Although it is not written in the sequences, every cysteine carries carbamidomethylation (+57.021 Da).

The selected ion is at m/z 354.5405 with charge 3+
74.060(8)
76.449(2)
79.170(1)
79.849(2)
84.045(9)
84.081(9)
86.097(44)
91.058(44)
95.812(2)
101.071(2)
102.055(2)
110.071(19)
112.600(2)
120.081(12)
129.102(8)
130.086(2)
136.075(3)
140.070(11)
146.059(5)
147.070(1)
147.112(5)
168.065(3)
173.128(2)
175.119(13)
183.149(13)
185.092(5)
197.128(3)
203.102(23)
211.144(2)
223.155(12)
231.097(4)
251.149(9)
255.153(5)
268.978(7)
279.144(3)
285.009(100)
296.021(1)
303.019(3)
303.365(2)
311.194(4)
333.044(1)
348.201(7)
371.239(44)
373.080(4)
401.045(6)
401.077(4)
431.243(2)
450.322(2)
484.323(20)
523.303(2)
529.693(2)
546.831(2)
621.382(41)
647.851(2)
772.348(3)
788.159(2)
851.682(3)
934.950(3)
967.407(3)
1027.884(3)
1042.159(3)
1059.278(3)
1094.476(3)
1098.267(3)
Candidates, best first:
1. TEPIHIPVR	confident
Mods: none
Chemical formula: C48H80N14O13
Precursor mass error: -3.1 ppm
Matched intensity: 41%
Backbone bonds with an ion: 5 of 8
Annotated peaks:
74.060(8) "a1"
76.449(2) "unknown"
79.170(1) "unknown"
79.849(2) "unknown"
84.045(9) "imm(E-H2O)"
84.081(9) "unknown"
86.097(44) "imm(L/I)"
91.058(44) "unknown"
95.812(2) "unknown"
101.071(2) "unknown"
102.055(2) "imm(E)"
110.071(19) "imm(H)"
112.600(2) "unknown"
120.081(12) "unknown"
129.102(8) "unknown"
130.086(2) "unknown"
136.075(3) "unknown"
140.070(11) "unknown"
146.059(5) "unknown"
147.070(1) "unknown"
147.112(5) "unknown"
168.065(3) "unknown"
173.128(2) "unknown"
175.119(13) "y1"
183.149(13) "unknown"
185.092(5) "unknown"
197.128(3) "unknown"
203.102(23) "a2"
211.144(2) "unknown"
223.155(12) "unknown"
231.097(4) "b2"
251.149(9) "unknown"
255.153(5) "unknown"
268.978(7) "unknown"
279.144(3) "unknown"
285.009(100) "unknown"
296.021(1) "unknown"
303.019(3) "unknown"
303.365(2) "unknown"
311.194(4) "y5++"
333.044(1) "unknown"
348.201(7) "internal PIH"
371.239(44) "y3"
373.080(4) "unknown"
401.045(6) "unknown"
401.077(4) "unknown"
431.243(2) "unknown"
450.322(2) "unknown"
484.323(20) "y4"
523.303(2) "unknown"
529.693(2) "unknown"
546.831(2) "unknown"
621.382(41) "y5"
647.851(2) "unknown"
772.348(3) "unknown"
788.159(2) "unknown"
851.682(3) "unknown"
934.950(3) "unknown"
967.407(3) "unknown"
1027.884(3) "unknown"
1042.159(3) "unknown"
1059.278(3) "unknown"
1094.476(3) "unknown"
1098.267(3) "unknown"

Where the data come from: Species sampled: Schistosoma mansoni. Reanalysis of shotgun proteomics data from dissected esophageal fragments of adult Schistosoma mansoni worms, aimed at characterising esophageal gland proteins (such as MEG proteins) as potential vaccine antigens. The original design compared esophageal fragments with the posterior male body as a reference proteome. Conditions of this sample: material: esophageal fragment of adult worm; time: adult, 45 days after mouse infection. Protein cleavage by trypsin. Source instrument: Q Exactive HF.